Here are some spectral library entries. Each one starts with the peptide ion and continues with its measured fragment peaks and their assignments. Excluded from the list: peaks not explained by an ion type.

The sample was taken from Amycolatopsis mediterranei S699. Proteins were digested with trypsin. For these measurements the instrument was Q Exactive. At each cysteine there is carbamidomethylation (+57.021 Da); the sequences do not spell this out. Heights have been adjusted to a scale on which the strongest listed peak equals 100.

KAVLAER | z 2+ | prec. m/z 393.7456
72.081 12 immonium V
84.045 5 immonium E-H2O
84.081 100 immonium K-NH3
86.097 9 immonium L/I
101.108 8 a1
102.055 8 immonium E
175.119 23 y1
183.113 12 b2-NH3
200.139 5 b2
282.181 2 b3-NH3
304.161 13 y2
375.199 10 y3
385.232 9 precursor-NH3++
488.284 22 y4
587.351 34 y5
658.388 37 y6
Probability: 0.99